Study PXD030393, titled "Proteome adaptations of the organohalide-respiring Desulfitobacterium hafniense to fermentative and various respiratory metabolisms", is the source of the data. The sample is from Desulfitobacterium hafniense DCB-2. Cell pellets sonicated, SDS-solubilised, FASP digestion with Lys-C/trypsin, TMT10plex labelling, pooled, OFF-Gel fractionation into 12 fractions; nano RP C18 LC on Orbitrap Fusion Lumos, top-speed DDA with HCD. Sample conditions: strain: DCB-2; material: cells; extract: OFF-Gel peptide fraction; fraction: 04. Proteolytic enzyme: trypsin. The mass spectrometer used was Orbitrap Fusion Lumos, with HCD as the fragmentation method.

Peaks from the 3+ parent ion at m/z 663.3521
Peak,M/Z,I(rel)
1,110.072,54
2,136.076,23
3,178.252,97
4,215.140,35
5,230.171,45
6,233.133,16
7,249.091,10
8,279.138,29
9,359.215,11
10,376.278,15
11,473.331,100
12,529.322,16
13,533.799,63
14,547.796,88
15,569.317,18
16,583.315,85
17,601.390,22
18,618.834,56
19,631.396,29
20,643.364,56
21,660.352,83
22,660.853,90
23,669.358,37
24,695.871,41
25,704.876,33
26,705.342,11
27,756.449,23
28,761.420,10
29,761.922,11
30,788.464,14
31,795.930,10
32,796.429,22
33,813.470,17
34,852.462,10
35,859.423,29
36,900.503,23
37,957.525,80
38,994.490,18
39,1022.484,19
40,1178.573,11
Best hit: [TMT6plex]-EIGNIGSGHAATALSTM[Oxidation]L (confidence 99%)
Modified residues: a TMT 6/10/11-plex tag on the N-terminus and oxidation on M17; Chemical formula: C81[13C]4H143N22[15N]O29S; Calculated mass: 1987.0247 Da; Precursor mass error: +4.9 ppm; Explained intensity: 65%; Cleavages seen: 14 of 17; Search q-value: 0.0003; Specificity: one end was not made by the enzyme; Order not fixed by the main ion series: I2-G3, S15-T16, M17-L18
Annotated peaks:
- y2, 279.138
- b1, 359.215
- b3, 529.322
- b4, 643.364
- b5, 756.449
- b6, 813.470
- b7, 900.503
- b8, 957.525
- b9++, 547.796
- b10++, 583.315
- b11++, 618.834
- b12++, 669.358
- b13++, 704.876
- b14++, 761.420
- y2-CH4SO, 215.140
- b12-H2O++, 660.352
- b13-H2O++, 695.871
- b15-H2O++, 795.930
- int TM[Oxidation], 249.091
- Imm-H, 110.072
- intact tag, 230.171
- b12-H2O++ isotope, 660.853
- b14++ isotope, 761.922